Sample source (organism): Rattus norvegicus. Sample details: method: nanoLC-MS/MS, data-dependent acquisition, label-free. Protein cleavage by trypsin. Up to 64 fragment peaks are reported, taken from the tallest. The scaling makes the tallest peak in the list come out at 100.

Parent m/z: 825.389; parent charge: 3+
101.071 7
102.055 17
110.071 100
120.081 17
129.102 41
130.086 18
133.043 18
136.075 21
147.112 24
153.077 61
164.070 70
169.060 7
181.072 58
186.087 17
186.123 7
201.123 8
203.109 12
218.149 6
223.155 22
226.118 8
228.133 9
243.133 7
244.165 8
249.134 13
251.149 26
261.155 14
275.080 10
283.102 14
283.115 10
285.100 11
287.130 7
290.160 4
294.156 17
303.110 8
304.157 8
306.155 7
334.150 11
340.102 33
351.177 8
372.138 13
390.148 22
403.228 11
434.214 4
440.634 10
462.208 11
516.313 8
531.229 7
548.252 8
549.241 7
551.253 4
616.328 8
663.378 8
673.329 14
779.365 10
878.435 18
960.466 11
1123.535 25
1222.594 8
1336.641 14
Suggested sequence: (+43.01)-HLGQSLNC(+57.02)NANVYMRPWENK
Confidence: 90%
Calculated mass: 2473.1379 Da; Measured neutral mass: 2473.145 Da; Stretches of unproven order: Q4-A10, M14-R15, P16-E18
Assignments:
101.071 7 Imm-Q
102.055 17 Imm-E
110.071 100 Imm-H
120.081 17 unassigned
129.102 41 y1-18
130.086 18 y1-17
133.043 18 Imm-C(cam)
136.075 21 Imm-Y
147.112 24 y1
153.077 61 a1
164.070 70 unassigned
169.060 7 unassigned
181.072 58 b1
186.087 17 int GQ
186.123 7 unassigned
201.123 8 int SL
203.109 12 unassigned
218.149 6 unassigned
223.155 22 unassigned
226.118 8 unassigned
228.133 9 int LN
243.133 7 unassigned
244.165 8 unassigned
249.134 13 unassigned
251.149 26 unassigned
261.155 14 y2
275.080 10 int NC(+57.02)
283.102 14 unassigned
283.115 10 unassigned
285.100 11 unassigned
287.130 7 unassigned
290.160 4 unassigned
294.156 17 b2
303.110 8 unassigned
304.157 8 unassigned
306.155 7 unassigned
334.150 11 unassigned
340.102 33 unassigned
351.177 8 b3
372.138 13 unassigned
390.148 22 unassigned
403.228 11 unassigned
434.214 4 unassigned
440.634 10 unassigned
462.208 11 b4-17
516.313 8 unassigned
531.229 7 unassigned
548.252 8 b5-18
549.241 7 b5-17
551.253 4 unassigned
616.328 8 unassigned
663.378 8 unassigned
673.329 14 y5
779.365 10 unassigned
878.435 18 unassigned
960.466 11 y7
1123.535 25 y8
1222.594 8 y9
1336.641 14 y10